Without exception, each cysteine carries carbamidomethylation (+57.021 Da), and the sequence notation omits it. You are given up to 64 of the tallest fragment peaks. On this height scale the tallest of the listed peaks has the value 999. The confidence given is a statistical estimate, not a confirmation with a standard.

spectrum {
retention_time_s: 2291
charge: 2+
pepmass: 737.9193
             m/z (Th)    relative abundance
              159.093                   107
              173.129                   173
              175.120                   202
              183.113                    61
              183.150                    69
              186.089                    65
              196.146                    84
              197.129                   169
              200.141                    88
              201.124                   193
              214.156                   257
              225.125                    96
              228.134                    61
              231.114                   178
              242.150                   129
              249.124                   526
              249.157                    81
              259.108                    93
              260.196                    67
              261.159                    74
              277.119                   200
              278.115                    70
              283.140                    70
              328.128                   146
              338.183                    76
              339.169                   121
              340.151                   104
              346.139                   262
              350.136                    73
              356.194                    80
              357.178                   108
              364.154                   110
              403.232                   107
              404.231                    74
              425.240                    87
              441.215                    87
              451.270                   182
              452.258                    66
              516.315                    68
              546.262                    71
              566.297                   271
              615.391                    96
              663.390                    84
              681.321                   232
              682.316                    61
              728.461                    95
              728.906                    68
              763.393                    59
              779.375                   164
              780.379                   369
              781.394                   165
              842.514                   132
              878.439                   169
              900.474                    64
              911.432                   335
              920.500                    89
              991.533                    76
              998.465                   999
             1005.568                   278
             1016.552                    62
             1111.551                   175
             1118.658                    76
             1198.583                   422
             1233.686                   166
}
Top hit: QLDIYNINQLIK
Conf.: near certain
Also possible: none found
Formula: C67H111N17O20
Theoretical neutral mass: 1473.8191 Da
Precursor error: +3.3 ppm
Bonds covered: 7 of 11
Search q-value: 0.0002
Identified fragments: y8 1005.568; a2 214.156; y10 1233.686; y7 842.514; b2 242.150; b3-H2O 339.169; b3 357.178; b3-NH3 340.151; b2-NH3 225.125; y5 615.391; y6 728.461; y9 1118.658; parent-H2O++ 728.906; y2 260.196; b4-H2O 452.258

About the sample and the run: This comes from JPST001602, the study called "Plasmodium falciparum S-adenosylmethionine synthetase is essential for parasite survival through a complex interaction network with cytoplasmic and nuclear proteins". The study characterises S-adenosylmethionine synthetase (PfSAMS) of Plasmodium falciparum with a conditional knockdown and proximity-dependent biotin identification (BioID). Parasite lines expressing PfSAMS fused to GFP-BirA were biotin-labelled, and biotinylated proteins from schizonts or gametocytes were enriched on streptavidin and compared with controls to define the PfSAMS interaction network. Cleaved with trypsin. Fragmentation was done with HCD.